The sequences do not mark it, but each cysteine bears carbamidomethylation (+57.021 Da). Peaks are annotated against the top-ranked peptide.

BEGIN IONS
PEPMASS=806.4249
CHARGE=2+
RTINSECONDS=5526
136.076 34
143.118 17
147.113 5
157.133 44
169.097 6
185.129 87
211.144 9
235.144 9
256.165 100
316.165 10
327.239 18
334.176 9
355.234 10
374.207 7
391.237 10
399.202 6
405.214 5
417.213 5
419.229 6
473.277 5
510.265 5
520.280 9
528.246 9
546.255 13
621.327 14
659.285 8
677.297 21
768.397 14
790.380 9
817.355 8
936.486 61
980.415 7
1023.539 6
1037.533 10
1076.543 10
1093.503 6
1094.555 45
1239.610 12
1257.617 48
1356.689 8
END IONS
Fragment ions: [(136.08, "Y immonium"), (147.11, "y1"), (157.13, "a2"), (169.10, "internal-PA"), (185.13, "b2"), (256.17, "b3"), (316.17, "internal-PAF"), (327.24, "a4"), (334.18, "internal-AVY"), (355.23, "b4"), (374.21, "y3-17"), (391.24, "y3"), (417.21, "internal-TPAF"), (510.27, "y9-18(2+)"), (520.28, "y4"), (546.26, "internal-PAFTE"), (621.33, "y5"), (677.30, "internal-PAFTEM"), (768.40, "y6"), (936.49, "y8"), (1037.53, "y9"), (1076.54, "y10-18"), (1094.56, "y10"), (1239.61, "y11-18"), (1257.62, "y11"), (1356.69, "y12")]
Top candidate: ALAVYGTPAFTEMIK [very strong, 99%]
Modifications: none
Error: -1.6 ppm
Explained intensity: 85%
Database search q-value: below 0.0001
Protein: Granule-bound starch synthase 1, chloroplastic/amyloplastic (KK1_002097, A0A151SMA7)
Order not fixed by the main ion series: A1-L2, P8-A9, M13-I14

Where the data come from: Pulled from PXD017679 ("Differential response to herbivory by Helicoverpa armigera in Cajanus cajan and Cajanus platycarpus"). Taxonomy: Cajanus cajan. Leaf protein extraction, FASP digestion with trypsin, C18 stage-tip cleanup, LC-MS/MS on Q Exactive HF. Sample details: material: leaf. Enzyme: trypsin. Recorded on Q Exactive HF.